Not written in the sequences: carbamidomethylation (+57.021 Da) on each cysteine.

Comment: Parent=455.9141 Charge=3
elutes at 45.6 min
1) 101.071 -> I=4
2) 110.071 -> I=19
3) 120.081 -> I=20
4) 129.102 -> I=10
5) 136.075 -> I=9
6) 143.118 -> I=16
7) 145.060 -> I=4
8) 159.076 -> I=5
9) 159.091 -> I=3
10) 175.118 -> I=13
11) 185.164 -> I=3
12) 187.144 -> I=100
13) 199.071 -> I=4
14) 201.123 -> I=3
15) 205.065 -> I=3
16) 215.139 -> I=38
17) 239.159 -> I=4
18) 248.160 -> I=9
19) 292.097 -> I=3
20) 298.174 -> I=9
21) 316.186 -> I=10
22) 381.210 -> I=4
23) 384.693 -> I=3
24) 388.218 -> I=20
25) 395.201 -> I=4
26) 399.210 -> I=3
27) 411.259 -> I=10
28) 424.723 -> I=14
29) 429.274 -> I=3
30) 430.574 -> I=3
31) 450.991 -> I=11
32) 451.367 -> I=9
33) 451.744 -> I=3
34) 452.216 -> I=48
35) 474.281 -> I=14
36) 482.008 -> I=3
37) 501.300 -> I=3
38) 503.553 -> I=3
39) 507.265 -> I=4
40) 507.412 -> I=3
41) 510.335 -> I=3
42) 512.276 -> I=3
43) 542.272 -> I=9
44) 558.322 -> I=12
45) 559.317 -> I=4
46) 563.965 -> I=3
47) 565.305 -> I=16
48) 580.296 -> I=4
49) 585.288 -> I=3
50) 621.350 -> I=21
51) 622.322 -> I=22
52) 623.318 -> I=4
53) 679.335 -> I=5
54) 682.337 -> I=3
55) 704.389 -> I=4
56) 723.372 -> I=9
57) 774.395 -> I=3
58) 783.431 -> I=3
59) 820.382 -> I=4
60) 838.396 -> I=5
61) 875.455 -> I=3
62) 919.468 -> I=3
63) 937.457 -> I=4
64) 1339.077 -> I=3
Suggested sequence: TLTIVDTGIGM(ox)TK [tentative, 50%] / TLTLVDTGIGM(ox)TK [tentative, 50%]
The sequence fits with Ile and with Leu.
Ions assigned for the first candidate: y1-H2O = 129.102 | internal TG = 159.076 | a2 = 187.144 | internal GM(ox) = 205.065 | b2 = 215.139 | y2 = 248.160 | b3-H2O = 298.174 | b3 = 316.186 | y4-CH4SO = 388.218 | y3 = 395.201 | b4-H2O = 411.259 | b4 = 429.274 | y4 = 452.216 | y5-CH4SO = 501.300 | b5-H2O = 510.335 | y6-CH4SO = 558.322 | y5 = 565.305 | y6 = 622.322 | y7 = 723.372 | y8-CH4SO = 774.395 | b8-H2O = 783.431 | y8-H2O = 820.382 | y8 = 838.396 | y9 = 937.457

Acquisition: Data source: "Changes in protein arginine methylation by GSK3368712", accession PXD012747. Origin (species): Homo sapiens. The study asks how inhibiting Type I protein arginine methyltransferases with GSK3368712 changes arginine methylation in cancer cell lines. Cells were treated with DMSO, GSK3368712, the PRMT5 inhibitor GSK3203591 or both for 4 days. Methylated peptides were enriched with antibodies against monomethyl, asymmetric dimethyl and symmetric dimethyl arginine. Proteins were subjected to digestion with trypsin. The method of fragmentation was HCD.